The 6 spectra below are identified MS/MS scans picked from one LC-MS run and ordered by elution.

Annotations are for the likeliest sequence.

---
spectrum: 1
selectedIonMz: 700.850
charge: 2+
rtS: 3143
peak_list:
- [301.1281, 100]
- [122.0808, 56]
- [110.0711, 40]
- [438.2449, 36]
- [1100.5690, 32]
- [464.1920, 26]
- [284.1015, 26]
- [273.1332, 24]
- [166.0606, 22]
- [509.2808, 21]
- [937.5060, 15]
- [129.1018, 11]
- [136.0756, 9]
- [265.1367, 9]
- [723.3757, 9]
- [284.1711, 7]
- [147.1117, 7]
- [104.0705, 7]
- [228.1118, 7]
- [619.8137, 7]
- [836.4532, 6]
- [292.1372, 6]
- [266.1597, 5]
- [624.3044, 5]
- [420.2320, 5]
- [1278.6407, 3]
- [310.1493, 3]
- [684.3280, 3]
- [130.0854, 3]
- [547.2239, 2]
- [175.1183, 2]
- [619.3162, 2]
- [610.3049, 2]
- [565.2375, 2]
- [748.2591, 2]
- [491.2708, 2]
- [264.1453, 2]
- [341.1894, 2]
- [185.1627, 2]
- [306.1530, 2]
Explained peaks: 110.07 immonium H, 129.10 y1-H2O, 130.09 y1-NH3, 136.08 immonium Y, 147.11 y1, 266.16 y2-H2O, 273.13 a2, 284.17 y2, 292.14 internal PGH, 301.13 b2, 341.19 y3, 420.23 y4-H2O, 438.24 y4, 464.19 b3, 509.28 y5, 547.22 b4-H2O, 565.24 b4, 610.30 y11-H2O 2+, 619.32 y11 2+, 624.30 y6, 723.38 y7, 836.45 y8, 937.51 y9, 1100.57 y10
Interpretation: YHYTIVDAPGHK, 99%
Chemical formula: C65H93N17O18; Calculated mass: 1399.6884 Da; Intensity explained: 71%; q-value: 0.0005

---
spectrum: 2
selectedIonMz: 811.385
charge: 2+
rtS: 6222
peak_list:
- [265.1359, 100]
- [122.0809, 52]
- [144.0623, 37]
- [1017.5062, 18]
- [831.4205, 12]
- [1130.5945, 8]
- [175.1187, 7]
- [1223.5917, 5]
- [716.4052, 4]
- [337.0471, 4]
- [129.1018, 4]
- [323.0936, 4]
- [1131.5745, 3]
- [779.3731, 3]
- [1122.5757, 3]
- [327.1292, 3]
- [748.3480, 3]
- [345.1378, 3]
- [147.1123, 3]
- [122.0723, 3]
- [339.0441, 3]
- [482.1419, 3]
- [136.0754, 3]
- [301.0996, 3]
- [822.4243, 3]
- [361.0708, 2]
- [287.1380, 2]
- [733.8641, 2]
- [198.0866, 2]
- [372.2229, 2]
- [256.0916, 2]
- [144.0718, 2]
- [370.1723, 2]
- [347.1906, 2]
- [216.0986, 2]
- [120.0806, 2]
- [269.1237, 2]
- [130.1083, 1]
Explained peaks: 175.12 y1, 256.09 b3-H2O, 327.13 b4-H2O, 345.14 b4, 716.41 y6, 831.42 y7, 1017.51 y8, 1130.59 y9
Interpretation: DGTAM(ox)LWDLNEGKR, 90%
Chemical formula: C68H108N20O24S; Calculated mass: 1620.7566 Da; Intensity explained: 18%; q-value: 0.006

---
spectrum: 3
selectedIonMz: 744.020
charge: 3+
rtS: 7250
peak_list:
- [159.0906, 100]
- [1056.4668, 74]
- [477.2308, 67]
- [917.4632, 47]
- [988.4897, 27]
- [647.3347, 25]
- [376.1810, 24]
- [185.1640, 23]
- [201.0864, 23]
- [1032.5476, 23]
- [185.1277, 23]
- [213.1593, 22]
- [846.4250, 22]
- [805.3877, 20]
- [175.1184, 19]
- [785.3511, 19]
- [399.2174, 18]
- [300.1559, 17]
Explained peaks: 159.09 immonium W, 201.09 internal AE, 376.18 y4, 477.23 y5, 647.33 y7, 785.35 b8, 846.43 y9, 917.46 y10, 988.49 y11, 1056.47 b11
Interpretation: NRGDVAGDAAEWAAAQGITGGDK, 90%
Chemical formula: C92H144N30O35; Calculated mass: 2229.0410 Da; Intensity explained: 72%; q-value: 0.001

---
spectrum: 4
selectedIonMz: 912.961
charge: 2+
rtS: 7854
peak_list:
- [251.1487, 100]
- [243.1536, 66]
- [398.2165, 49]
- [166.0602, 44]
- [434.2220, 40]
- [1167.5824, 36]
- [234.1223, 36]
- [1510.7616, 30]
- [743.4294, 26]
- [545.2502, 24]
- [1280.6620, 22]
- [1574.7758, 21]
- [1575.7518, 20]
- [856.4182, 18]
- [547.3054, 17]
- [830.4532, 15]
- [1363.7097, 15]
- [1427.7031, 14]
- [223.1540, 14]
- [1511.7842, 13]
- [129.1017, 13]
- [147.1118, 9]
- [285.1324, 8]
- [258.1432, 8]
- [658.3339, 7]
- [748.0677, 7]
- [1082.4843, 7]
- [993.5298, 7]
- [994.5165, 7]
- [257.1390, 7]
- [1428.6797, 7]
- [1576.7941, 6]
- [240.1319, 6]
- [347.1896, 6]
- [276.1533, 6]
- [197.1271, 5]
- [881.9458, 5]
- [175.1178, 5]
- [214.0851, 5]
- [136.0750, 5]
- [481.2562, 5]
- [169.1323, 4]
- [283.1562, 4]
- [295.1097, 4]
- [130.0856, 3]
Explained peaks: 129.10 y1-H2O, 130.09 y1-NH3, 136.08 immonium Y, 147.11 y1, 169.13 internal PV-CO, 197.13 internal PV, 223.15 a2, 251.15 b2, 257.14 internal HF-CO, 258.14 y2-H2O, 276.15 y2, 285.13 internal HF, 295.11 internal FM(ox), 347.19 y3, 398.22 b3, 434.22 y4, 481.26 b4-CH4SO, 545.25 b4, 547.31 y5, 658.33 b5, 743.43 y7, 830.45 y8, 856.42 y15 2+, 993.53 y9, 1082.48 b9, 1167.58 y11, 1280.66 y12, 1363.71 y13-CH4SO, 1427.70 y13, 1510.76 y14-CH4SO, 1574.78 y14
Interpretation: IHFM(ox)LSSYSPVISAEK, 99%
Chemical formula: C83H129N19O25S; Calculated mass: 1823.9128 Da; Intensity explained: 70%; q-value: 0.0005

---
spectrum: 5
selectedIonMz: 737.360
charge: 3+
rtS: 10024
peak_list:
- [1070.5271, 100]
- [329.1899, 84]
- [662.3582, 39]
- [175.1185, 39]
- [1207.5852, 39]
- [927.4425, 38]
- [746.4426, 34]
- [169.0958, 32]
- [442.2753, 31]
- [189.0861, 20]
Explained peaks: 169.10 internal PA, 175.12 y1, 189.09 b2, 329.19 y3, 442.28 y4, 662.36 y6, 927.44 y16 2+, 1070.53 y9, 1207.59 y10
Interpretation: STPASM(ox)DALLHFNFGYIPGR, 90%
Chemical formula: C100H148N26O29S; Calculated mass: 2209.0626 Da; Intensity explained: 93%; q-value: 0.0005

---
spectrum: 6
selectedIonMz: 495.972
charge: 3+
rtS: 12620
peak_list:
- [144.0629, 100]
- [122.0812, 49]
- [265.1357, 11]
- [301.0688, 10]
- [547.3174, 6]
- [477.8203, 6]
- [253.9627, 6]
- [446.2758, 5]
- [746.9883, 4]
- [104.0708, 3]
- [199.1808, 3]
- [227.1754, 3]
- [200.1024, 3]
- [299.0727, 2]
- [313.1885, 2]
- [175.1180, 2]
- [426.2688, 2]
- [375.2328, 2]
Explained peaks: 175.12 y1, 199.18 a2, 227.18 b2, 375.23 y3, 426.27 b4, 547.32 y5
Interpretation: LIAQIISSLTASLR, 90%
Chemical formula: C66H120N18O20; Calculated mass: 1484.8926 Da; Intensity explained: 8%; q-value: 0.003

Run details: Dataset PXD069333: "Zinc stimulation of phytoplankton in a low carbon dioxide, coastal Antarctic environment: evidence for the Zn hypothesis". Recorded for this sample: organism: marine phytoplankton community (marine metagenome); material: seawater particulate biomass on GFF filter; setting: coastal Antarctic surface ocean, shipboard incubation; treatment: iron + zinc. Enzyme: trypsin. The instrument used was Orbitrap Fusion.